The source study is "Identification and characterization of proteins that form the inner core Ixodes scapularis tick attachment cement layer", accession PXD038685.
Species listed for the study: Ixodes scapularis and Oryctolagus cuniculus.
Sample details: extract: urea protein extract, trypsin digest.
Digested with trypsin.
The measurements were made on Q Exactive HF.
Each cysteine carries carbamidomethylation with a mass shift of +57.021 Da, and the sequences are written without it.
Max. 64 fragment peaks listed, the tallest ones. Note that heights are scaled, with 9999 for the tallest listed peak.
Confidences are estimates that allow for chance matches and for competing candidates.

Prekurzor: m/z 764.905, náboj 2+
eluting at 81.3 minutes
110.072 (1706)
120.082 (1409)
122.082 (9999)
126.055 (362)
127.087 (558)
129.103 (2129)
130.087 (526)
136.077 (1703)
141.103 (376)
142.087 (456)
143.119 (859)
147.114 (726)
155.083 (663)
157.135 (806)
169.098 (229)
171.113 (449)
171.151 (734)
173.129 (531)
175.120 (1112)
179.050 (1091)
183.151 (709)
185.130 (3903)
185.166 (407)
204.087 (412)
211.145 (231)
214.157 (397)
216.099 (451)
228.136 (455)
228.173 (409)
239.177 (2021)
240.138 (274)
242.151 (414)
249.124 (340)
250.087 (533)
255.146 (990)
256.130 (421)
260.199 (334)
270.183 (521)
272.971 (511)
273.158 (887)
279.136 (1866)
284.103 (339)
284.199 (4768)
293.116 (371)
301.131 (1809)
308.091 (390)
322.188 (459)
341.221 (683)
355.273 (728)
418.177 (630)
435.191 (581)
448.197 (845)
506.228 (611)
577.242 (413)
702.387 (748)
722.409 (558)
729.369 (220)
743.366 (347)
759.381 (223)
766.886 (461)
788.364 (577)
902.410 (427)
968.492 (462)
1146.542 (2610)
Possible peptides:
1) IAVVPFNDRVPAAC, 99%
Molecular formula: C68H109N19O19S
Calculated monoisotopic mass: 1527.7868 Da
Bond coverage: 8 of 13
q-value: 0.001
Organism: Ixodes scapularis
Observed mass: 1527.795 Da
Specificity: one end was not made by the enzyme
Stretches of unproven order: I1-A2, P5-F6, D8-V10, P11-A12
Fragment ions: 120.08 imm. F | 157.14 a2 | 179.05 y1 | 185.13 b2 | 240.14 internal PAA | 250.09 y2 | 270.18 internal AVV | 284.20 b3 | 418.18 y4 | 729.37 internal PFNDRV | 788.36 y7 | 902.41 y8 | 1146.54 y10